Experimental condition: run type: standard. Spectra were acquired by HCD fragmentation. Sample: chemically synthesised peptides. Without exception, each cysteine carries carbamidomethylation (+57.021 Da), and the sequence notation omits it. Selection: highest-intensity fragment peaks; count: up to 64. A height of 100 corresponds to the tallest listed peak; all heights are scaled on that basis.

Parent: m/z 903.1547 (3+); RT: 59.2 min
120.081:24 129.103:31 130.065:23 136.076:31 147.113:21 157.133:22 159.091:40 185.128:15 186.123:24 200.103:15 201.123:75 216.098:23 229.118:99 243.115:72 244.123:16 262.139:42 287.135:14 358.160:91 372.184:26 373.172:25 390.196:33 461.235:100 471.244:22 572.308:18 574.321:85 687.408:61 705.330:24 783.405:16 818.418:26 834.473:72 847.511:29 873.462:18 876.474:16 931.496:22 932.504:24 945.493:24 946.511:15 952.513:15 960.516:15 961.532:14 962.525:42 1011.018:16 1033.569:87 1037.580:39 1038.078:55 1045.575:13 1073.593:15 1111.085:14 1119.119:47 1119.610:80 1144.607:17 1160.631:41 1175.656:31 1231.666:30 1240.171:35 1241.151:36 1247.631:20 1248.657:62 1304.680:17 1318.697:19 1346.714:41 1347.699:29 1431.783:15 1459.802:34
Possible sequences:
1) VEELYGLRLSWLSQAQFLLAQDK: 0.99
Molecular formula: C125H195N31O36
Theoretical neutral mass: 2706.4381 Da
Mass error: +1.5 ppm
Intensity explained: 75%
Backbone bonds with an ion: 20 of 22
Neutral mass: 2706.442 Da
Order not fixed by the main ion series: G6-L7, S13-Q14
Peak annotations: 120.081 [Imm-F] | 129.103 [y1-H2O+] | 136.076 [Imm-Y] | 147.113 [y1+] | 157.133 [int(LA-CO)] | 159.091 [Imm-W] | 185.128 [int(LA)] | 200.103 [int(QA)] | 201.123 [a2+] | 216.098 [int(SQ)] | 229.118 [b2+] | 262.139 [y2+] | 287.135 [int(SQA)] | 358.160 [b3+] | 372.184 [y3-H2O+] | 373.172 [y3-NH3+] | 390.196 [y3+] | 461.235 [y4+] | 471.244 [b4+] | 572.308 [b10-NH3++] | 574.321 [y5+] | 687.408 [y6+] | 834.473 [y7+] | 873.462 [b15++] | 945.493 [y8-NH3+] | 952.513 [y16++] | 960.516 [b8+] | 962.525 [y8+] | 1011.018 [b17++] | 1033.569 [y9+] | 1037.580 [y18++] | 1038.078 [y18++ 13C] | 1073.593 [b9+] | 1119.119 [y19++] | 1144.607 [y10-NH3+] | 1160.631 [b10+] | 1175.656 [y20++] | 1231.666 [y21-NH3++] | 1240.171 [y21++] | 1248.657 [y11+] | 1304.680 [y22++] | 1346.714 [b11+] | 1459.802 [b12+]